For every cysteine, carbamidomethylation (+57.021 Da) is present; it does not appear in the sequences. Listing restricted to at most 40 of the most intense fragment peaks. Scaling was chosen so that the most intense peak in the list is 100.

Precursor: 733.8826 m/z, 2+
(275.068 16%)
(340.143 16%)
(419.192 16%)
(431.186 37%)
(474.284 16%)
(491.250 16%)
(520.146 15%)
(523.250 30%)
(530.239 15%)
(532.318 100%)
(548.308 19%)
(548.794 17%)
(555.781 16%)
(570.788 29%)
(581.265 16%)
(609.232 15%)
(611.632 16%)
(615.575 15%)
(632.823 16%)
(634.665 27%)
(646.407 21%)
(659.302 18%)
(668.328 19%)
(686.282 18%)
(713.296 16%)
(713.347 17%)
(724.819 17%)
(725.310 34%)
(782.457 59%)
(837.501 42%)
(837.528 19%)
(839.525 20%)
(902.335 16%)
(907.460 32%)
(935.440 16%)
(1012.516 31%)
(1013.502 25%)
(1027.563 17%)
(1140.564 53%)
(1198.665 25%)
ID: GGVIQDDHIPFLR
Conf.: moderate
Observed mass: 1465.751 Da
Peaks accounted for: y4 (532.318), y9 2+ (570.788), y6 (782.457), b9 (935.440), y8 (1012.516), y9 (1140.564)

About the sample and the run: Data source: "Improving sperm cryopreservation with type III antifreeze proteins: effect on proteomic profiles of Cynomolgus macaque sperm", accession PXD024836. Conditions of this sample: organism: Macaca fascicularis; material: sperm. The proteins had been digested by trypsin. The mass spectrometer used for acquisition was timsTOF Pro.